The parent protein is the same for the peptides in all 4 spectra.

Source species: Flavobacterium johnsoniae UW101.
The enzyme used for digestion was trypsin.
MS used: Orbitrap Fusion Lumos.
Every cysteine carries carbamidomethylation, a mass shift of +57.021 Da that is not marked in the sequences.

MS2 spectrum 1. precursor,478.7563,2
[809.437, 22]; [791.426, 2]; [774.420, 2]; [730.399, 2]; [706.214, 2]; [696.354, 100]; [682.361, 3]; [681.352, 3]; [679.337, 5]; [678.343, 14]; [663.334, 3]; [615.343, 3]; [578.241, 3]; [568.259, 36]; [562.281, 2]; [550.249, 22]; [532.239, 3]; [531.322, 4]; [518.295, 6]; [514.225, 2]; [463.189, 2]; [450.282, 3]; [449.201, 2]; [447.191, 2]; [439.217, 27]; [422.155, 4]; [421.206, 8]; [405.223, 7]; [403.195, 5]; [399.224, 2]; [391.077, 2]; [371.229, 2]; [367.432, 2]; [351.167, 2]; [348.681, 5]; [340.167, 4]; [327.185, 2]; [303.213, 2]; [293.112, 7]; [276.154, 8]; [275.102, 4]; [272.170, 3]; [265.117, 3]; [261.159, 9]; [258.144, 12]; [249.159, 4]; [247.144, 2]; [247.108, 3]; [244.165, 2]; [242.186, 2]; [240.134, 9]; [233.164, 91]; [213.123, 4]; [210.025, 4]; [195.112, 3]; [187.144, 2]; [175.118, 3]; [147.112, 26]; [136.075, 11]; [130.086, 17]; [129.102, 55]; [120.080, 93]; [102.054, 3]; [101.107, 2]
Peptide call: FIKEYEK [99%]
Marked peaks:
mz,ion
101.107,K immonium
102.054,E immonium
120.080,F immonium
129.102,y1-18
130.086,y1-17
136.075,Y immonium
147.112,y1
233.164,a2
242.186,int(IK)
258.144,y2-18
261.159,b2
265.117,int(EY-28)
275.102,int(EY-18)
276.154,y2
293.112,int(EY)
340.167,y5-17^2
348.681,y5^2
371.229,int(IKE)
405.223,y6^2
421.206,y3-18
422.155,int(EYE)
439.217,y3
518.295,b4
550.249,y4-18
568.259,y4
678.343,y5-18
681.352,b5
696.354,y5
791.426,y6-18
809.437,y6

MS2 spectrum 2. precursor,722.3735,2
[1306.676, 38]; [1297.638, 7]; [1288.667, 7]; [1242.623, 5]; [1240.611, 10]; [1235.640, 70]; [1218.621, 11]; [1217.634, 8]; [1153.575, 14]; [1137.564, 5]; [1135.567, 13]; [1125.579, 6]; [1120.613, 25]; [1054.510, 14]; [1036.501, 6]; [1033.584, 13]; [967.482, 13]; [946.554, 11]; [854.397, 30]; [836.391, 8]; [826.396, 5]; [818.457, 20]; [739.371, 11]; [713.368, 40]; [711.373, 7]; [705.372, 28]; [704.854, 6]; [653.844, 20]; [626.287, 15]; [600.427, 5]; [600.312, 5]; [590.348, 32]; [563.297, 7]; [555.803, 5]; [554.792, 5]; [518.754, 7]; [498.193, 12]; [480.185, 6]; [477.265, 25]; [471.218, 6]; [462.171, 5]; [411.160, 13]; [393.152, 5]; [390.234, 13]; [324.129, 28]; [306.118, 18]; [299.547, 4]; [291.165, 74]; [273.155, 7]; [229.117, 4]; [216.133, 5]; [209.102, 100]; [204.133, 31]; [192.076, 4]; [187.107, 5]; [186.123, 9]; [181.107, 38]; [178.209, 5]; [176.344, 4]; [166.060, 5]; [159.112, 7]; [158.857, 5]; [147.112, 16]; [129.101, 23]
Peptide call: HADSSKIDLSVSGK [99%]
Marked peaks:
mz,ion
129.101,y1-18
147.112,y1
181.107,a2
186.123,y2-18
187.107,y2-17
204.133,y2
209.102,b2
216.133,int(SK)
229.117,int(ID)
273.155,y3-18
291.165,y3
306.118,b3-18
324.129,b3
390.234,y4
393.152,b4-18
411.160,b4
477.265,y5
480.185,b5-18
498.193,b5
518.754,b10-18^2
590.348,y6
626.287,b6
653.844,y13^2
705.372,y7
711.373,a7
713.368,prec-18^2
739.371,b7
818.457,y8
826.396,a8
836.391,b8-18
854.397,b8
946.554,y9
967.482,b9
1033.584,y10
1036.501,b10-18
1054.510,b10
1120.613,y11
1125.579,a11
1135.567,b11-18
1153.575,b11
1217.634,y12-18
1218.621,y12-17
1235.640,y12
1240.611,b12
1288.667,y13-18
1297.638,b13
1306.676,y13

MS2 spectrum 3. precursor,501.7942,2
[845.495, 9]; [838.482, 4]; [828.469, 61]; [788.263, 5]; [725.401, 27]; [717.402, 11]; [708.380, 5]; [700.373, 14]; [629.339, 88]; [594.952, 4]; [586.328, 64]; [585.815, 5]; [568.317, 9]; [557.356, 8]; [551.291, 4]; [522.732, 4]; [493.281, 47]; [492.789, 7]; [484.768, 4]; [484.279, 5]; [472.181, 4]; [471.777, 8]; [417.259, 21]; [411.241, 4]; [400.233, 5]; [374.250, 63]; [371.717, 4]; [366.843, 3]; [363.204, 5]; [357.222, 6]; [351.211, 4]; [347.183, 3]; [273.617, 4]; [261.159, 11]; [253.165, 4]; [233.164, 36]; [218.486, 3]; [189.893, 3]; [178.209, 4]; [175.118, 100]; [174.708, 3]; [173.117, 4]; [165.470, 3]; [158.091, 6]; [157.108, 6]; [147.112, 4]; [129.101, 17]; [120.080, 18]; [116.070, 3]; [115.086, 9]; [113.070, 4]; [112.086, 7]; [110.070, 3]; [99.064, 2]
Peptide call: FIRPDAKR [99%]
Marked peaks:
mz,ion
112.086,R-17 immonium
120.080,F immonium
157.108,y1-18
158.091,y1-17
175.118,y1
233.164,a2
261.159,b2
357.222,y3-17
363.204,y6-17^2
371.717,y6^2
374.250,y3
400.233,b3-17
417.259,b3
492.789,prec-18^2
493.281,prec-17^2
568.317,y5-18
586.328,y5
629.339,b5
700.373,b6
725.401,y6-17
828.469,b7
838.482,y7-17

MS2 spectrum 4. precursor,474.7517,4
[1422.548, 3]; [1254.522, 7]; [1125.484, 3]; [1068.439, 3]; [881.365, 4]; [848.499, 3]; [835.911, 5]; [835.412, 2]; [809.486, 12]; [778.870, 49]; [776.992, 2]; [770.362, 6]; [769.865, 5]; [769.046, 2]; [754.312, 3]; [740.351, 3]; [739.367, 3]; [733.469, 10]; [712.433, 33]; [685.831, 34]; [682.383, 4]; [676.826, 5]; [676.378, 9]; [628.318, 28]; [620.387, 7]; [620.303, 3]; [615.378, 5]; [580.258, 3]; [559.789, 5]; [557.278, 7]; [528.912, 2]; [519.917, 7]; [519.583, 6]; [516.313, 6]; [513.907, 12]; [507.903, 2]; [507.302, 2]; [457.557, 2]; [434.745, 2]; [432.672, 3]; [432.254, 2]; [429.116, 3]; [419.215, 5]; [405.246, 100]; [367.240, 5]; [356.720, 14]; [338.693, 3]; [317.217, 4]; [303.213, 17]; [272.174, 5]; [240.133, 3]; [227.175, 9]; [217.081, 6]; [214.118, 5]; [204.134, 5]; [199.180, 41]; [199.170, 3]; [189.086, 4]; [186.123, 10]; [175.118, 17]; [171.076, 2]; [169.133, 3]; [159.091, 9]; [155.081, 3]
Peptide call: IIIWDHNRGDMLEKR [99%]
Marked peaks:
mz,ion
159.091,W immonium
175.118,y1
199.180,a2
227.175,b2
303.213,y2
338.693,y5^2
419.215,y10^3
432.254,y3
457.557,y11^3
519.583,y12^3
519.917,y12^3+i
557.278,y13^3
559.789,y9^2
628.318,y10^2
676.378,y5
676.826,y11-18^2
685.831,y11^2
769.865,y12-18^2
770.362,y12-17^2
778.870,y12^2
835.412,y13^2

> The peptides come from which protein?
Candidate beta-glycosidase Glycoside hydrolase family 30 (Fjoh_1563, A5FJM1).

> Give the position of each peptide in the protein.
HADSSKIDLSVSGK (24-37), FIKEYEK (215-221), IIIWDHNRGDMLEKR (273-287), FIRPDAKR (421-428).

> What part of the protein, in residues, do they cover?
Covered residues: 44/487 (9%).